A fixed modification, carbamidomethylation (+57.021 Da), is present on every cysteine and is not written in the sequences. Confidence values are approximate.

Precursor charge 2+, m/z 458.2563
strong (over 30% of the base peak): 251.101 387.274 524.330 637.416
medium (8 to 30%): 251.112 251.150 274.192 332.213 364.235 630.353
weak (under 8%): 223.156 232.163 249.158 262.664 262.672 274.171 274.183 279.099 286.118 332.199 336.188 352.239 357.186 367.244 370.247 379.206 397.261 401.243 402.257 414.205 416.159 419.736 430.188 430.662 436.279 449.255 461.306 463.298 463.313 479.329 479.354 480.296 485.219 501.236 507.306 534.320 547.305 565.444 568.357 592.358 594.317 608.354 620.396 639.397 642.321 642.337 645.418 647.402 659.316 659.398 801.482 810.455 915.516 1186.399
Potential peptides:
- DYIHLVR: very likely, 90%
Elemental formula: C42H66N12O11 | Calculated mass: 914.4974 Da | Cleavages seen: 4 of 6 | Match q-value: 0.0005 | Neutral mass: 914.498 Da | Order not fixed by the main ion series: D1-Y2, V6-R7
Interpreted peaks:
* 223.16 = internal-IH-CO
* 251.10 = a2
* 251.15 = internal-IH
* 262.67 = y4++
* 274.18 = y2
* 279.10 = b2
* 364.24 = internal-IHL
* 370.25 = y3-NH3
* 387.27 = y3
* 449.26 = precursor-H2O++
* 507.31 = y4-NH3
* 524.33 = y4
* 620.40 = y5-NH3
* 637.42 = y5
* 642.32 = b5

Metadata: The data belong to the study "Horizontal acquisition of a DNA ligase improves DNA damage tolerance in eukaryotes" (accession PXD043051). The specimen is from Adineta vaga. Recorded for this sample: material: whole animal soluble protein extract. The protease used was trypsin. Acquisition instrument: timsTOF Pro.